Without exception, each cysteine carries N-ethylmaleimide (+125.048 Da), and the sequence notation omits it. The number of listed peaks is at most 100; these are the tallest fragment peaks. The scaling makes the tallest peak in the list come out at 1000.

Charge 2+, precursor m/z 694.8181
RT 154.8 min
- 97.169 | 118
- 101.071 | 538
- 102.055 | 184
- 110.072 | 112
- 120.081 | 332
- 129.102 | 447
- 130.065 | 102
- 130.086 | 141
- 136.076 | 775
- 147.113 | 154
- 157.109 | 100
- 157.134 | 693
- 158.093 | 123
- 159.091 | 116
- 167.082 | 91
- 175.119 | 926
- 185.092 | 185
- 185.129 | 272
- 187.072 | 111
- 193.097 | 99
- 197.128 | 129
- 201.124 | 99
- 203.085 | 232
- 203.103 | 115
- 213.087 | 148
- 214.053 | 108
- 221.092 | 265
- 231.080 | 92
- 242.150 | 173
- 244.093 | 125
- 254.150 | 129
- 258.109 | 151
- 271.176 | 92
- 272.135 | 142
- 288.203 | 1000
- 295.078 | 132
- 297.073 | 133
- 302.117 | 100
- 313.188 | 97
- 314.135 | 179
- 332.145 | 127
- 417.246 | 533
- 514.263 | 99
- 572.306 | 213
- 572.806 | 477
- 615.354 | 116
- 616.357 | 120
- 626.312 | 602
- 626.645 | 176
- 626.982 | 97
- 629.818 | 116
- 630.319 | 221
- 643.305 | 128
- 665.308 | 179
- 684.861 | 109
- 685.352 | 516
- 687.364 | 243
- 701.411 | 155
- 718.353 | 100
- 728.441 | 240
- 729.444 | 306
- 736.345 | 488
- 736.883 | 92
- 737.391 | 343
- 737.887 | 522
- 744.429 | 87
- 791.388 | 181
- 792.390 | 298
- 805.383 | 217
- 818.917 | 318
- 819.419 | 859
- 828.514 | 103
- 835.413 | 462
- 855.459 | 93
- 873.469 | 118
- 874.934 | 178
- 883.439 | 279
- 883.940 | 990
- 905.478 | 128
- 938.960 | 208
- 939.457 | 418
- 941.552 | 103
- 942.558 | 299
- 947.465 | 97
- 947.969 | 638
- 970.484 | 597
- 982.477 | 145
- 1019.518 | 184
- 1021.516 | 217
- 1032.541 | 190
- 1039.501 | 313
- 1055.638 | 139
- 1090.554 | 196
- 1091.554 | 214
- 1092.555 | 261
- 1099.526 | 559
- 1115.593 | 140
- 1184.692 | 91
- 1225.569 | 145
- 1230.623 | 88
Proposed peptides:
#1 YGEGFVAYCVR, probability 99%
PTMs: only the fixed ones
Elemental formula: C64H89N15O18S
Monoisotopic mass: 1387.6231 Da
Precursor error: -1.0 ppm
Matched intensity: 18%
Bond coverage: 8 of 10
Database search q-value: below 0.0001
Observed mass: 1387.622 Da
Stretches of unproven order: Y8-V10
Matched peaks: 102.06: imm. E, 120.08: imm. F, 136.08: imm. Y, 157.11: y1-H2O, 158.09: y1-NH3, 175.12: y1, 193.10: a2, 221.09: b2, 665.31: y4, 736.35: y5, 835.41: y6, 982.48: y7, 1039.50: y8, 1225.57: y10
Probable co-eluting peptide: RDLEEVLDEIR [z=2] - 272.14: b2, 288.20: y2, 417.25: y3, 514.26: b4, 643.31: b5, 744.43: y6, 855.46: b7, 873.47: y7, 970.48: b8, 1099.53: b9, 1115.59: y9, 1230.62: y10

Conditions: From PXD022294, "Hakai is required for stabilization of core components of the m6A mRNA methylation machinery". Sample from Drosophila melanogaster. The sample: strain: S2R+; material: cells; genotype: control knockdown (lacZ dsRNA). Digestion protease: trypsin. Which instrument and fragmentation? Q Exactive Plus and HCD.